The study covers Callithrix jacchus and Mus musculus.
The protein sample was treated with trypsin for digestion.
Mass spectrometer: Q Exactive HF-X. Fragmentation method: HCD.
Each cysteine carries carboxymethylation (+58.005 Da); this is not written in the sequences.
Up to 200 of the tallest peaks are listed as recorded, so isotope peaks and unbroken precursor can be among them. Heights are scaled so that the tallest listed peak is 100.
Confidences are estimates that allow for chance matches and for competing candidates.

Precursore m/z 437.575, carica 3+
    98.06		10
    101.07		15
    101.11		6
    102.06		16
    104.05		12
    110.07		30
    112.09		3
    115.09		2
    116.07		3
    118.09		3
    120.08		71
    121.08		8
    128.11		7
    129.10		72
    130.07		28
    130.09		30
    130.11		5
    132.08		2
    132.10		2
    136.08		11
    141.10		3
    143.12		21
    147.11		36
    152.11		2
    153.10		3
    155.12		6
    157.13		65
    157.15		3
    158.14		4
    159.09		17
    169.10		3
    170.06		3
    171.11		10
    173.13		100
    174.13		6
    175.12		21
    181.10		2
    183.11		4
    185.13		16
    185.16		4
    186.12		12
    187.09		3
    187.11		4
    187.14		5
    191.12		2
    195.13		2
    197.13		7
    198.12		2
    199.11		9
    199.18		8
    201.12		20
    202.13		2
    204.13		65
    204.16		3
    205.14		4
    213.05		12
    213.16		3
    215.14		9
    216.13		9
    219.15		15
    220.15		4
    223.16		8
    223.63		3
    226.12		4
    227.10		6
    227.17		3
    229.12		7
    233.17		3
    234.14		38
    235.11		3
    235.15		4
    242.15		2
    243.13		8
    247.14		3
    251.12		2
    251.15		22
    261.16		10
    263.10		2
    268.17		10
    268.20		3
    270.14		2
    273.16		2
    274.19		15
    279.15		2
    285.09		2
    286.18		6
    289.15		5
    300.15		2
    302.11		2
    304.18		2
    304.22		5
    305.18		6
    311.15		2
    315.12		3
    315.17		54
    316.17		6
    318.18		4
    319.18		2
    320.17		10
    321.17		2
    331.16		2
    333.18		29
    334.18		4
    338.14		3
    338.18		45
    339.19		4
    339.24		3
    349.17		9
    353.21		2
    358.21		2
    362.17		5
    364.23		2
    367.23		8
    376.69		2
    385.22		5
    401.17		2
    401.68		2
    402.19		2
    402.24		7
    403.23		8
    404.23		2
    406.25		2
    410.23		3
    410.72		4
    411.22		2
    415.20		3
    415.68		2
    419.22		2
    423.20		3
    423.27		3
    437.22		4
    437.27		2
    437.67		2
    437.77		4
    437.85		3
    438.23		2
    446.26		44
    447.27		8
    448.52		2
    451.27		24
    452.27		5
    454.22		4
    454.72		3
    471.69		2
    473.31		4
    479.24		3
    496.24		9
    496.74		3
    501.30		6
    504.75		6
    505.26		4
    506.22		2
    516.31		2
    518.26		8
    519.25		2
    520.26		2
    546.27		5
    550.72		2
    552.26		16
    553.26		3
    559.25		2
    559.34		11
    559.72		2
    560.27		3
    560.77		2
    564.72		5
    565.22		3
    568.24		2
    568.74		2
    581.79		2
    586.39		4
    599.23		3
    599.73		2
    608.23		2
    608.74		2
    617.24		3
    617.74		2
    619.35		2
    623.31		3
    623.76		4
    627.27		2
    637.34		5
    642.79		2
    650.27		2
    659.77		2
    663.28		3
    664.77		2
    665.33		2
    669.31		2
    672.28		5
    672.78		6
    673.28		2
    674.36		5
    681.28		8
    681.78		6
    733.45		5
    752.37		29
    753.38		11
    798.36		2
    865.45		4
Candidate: SIHLWDLLEGK
Est. probability: 99%
PTMs: none
Chemical formula: C61H95N15O17
Calculated mass: 1309.7030 Da
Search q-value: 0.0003
Fragment ions: a2 173.13, y1-H2O 129.10, y2 204.13, y3-H2O 315.17, b3 338.18, y4 446.26, y1 147.11, y1-NH3 130.09, H immonium 110.07, y3 333.18, b6 752.37, b4 451.27, int(IH) 251.15, b2 201.12, W immonium 159.09, E immonium 102.06, int(HLWD) 552.26, y2-H2O 186.12, y5 559.34, b6 isotope 753.38, b3-H2O 320.17, int(LE-CO) 215.14, int(IH-CO) 223.16, int(LE) 243.13, y4 isotope 447.27, int(LL-CO) 199.18, int(DL) 229.12, a2 isotope 174.13, K immonium 101.11, y3-H2O isotope 316.17, y6 674.36, b5 637.34, y1-H2O isotope 130.11, b4 isotope 452.27, b2-H2O 183.11, y2-NH3 187.11, y3 isotope 334.18, b7 865.45, y2 isotope 205.14, b3 isotope 339.19, int(LL) 227.17, int(HLWD) isotope 553.26, a4 423.27, int(LWD) 415.20, y4 2+ 223.63, b2 isotope 202.13, int(LEG) 300.15, int(IHL) 364.23, b3-H2O isotope 321.17, b6 2+ 376.69, int(WD) 302.11